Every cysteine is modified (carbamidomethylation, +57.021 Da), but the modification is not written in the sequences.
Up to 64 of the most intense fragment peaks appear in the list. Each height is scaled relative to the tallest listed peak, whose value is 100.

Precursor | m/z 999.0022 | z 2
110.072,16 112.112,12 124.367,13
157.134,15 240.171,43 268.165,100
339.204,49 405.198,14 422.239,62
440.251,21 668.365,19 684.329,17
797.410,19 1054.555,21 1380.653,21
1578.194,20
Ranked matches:
#1 (+26)-LQATLDM(ox)QSGIIHAAEEK 0.40
#2 other 0.60
Peak annotations:
405.198 → y3
684.329 → y6
797.410 → y7
1054.555 → y10
268.165 → b2
339.204 → b3
440.251 → b4
668.365 → b6
422.239 → b4-H2O
112.112 → a1
240.171 → a2
110.072 → imm H

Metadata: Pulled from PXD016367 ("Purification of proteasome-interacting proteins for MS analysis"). Sampled organism(s): Homo sapiens. Formaldehyde cross-linking, lysis with bortezomib, anti-FLAG agarose pull-down, 3xFLAG peptide elution, decrosslinking in LDS buffer, short SDS-PAGE, in-gel trypsin digestion, LC-MS/MS on Q Exactive. Peptides were produced with trypsin as the protease. Spectra were recorded on Q Exactive using HCD fragmentation.